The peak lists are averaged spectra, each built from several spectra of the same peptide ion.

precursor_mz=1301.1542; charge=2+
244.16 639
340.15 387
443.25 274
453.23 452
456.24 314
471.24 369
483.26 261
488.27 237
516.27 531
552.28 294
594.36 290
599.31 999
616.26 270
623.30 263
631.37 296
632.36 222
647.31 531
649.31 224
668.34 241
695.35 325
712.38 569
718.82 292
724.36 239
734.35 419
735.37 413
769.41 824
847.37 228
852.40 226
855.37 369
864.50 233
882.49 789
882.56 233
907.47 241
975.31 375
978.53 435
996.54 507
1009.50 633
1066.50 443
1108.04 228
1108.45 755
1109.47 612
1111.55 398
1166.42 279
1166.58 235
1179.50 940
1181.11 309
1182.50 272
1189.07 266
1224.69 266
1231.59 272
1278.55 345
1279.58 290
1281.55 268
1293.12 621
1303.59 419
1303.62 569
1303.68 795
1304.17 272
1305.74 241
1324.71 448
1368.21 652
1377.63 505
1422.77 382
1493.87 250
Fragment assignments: 244.16 = y2 | 516.27 = y5 | 647.31 = y6 | 734.35 = y7 | 1108.45 = y11 | 1179.50 = y12 | 1278.55 = y13 | 1377.63 = y14 | 471.24 = b5 | 599.31 = b6 | 712.38 = b7 | 769.41 = b8 | 882.49 = b9 | 996.54 = b10 | 1111.55 = b11 | 1422.77 = b14 | 1493.87 = b15 | 340.15 = b4-H2O | 453.23 = b5-H2O | 695.35 = b7-NH3 | 864.50 = b9-H2O | 978.53 = b10-H2O | 1305.74 = b13-H2O | 443.25 = a5 | 456.24 = internal-INDI | 1109.47 = y11 iso1
Top candidate: AAQSIQLGINDIVVAGGMESMSNAPK, near certain, 99%
Mods: none
Intensity explained: 51%
Bonds covered: 15 of 25

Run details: This one is from Zea mays. The spectra were recorded with CID fragmentation.